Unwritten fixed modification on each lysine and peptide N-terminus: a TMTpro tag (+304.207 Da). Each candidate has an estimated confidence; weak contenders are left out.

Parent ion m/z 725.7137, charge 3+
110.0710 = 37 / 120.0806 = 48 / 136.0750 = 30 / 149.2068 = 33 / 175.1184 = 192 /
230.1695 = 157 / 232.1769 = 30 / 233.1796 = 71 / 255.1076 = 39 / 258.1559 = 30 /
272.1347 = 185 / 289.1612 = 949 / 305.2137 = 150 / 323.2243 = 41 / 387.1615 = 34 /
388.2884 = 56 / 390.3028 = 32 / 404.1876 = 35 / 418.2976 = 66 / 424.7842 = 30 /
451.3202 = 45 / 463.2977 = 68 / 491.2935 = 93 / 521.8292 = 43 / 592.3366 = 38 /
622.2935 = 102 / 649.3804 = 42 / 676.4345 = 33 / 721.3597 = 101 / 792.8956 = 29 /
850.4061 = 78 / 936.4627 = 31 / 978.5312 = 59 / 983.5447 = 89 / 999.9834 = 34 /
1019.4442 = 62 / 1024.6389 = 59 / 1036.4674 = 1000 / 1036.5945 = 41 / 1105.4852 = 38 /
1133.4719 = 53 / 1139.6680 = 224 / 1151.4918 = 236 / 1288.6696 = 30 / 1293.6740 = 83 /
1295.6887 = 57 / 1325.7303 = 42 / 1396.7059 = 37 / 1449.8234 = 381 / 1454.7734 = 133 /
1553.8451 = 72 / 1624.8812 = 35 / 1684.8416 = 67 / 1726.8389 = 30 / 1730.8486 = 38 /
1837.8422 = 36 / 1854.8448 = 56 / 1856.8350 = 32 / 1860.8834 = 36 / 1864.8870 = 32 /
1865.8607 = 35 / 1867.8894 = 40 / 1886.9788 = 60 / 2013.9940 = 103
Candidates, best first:
#1 WTKN[Deamidated]GEEVAFDNR, confident, 99%
Formula: C84[13C]14H149N21[15N]4O30 | Monoisotopic mass: 2174.1253 Da | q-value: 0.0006 | Measured neutral mass: 2174.119 Da | Residues whose order the peaks leave open: G5-E6
Marked peaks:
- 175.12: y1
- 289.16: y2
- 404.19: y3
- 622.29: y5
- 721.36: y6
- 850.41: y7
- 1036.47: y9
- 1151.49: y10
- 1684.84: y12
- 491.29: b1
- 592.34: b2
- 1024.64: b3
- 1139.67: b4
- 1325.73: b6
- 1454.77: b7
- 1553.85: b8
- 1624.88: b9
- 1886.98: b11
- 272.13: y2-NH3
- 387.16: y3-NH3
- 1019.44: y9-NH3
- 463.30: a1
- 649.38: internal TKN[Deamidated]
- 120.08: imm F
- 305.21: intact tag

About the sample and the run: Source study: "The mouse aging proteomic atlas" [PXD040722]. The sample was sourced from Mus musculus. Sample details: strain: C57BL/6J; genotype: wild type; mixed in run: ages 6, 15, 24 and 30 months. Enzyme: trypsin. Instrument for these spectra: Orbitrap Fusion Lumos.